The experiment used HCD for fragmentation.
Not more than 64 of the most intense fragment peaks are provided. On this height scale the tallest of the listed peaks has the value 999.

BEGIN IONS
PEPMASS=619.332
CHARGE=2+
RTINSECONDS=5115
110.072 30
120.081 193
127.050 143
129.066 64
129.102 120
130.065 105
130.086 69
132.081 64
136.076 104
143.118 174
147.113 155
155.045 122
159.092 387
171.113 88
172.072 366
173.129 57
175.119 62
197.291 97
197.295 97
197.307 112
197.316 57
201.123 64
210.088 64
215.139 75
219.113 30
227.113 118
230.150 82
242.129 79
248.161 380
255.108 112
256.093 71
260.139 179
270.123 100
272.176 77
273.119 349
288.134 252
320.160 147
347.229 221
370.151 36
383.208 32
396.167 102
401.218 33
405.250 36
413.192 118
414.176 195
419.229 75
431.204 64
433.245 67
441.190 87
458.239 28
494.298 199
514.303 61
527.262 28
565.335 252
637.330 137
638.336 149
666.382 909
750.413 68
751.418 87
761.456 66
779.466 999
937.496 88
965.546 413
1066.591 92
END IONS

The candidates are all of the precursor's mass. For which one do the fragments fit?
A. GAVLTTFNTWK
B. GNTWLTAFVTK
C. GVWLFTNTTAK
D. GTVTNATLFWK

B, GNTWLTAFVTK. Matching the b and y ions to the spectrum gives 2 for A, 11 for B, 1 for C and 1 for D.

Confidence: confident
Peak assignments: 779.466: y7; 666.382: y6; 965.546: y8; 159.092: imm W; 248.161: y2; 172.072: b2; 273.119: b3; 565.335: y5; 288.134: internal TW; 347.229: y3; 494.298: y4; 120.081: imm F; 260.139: internal TW-CO; 147.113: y1; 320.160: internal TAF; 155.045: b2-NH3; 129.102: y1-H2O; 255.108: b3-H2O; 270.123: internal TW-H2O; 1066.591: y9; 441.190: b4-H2O; 230.150: y2-H2O; 419.229: internal TAFV; 215.139: internal LT; 256.093: b3-NH3; 130.086: y1-NH3; 433.245: internal LTAF; 761.456: y7-H2O; 201.123: internal VT; 173.129: internal VT-CO; 401.218: internal TWL; 383.208: internal TWL-H2O; 219.113: internal AF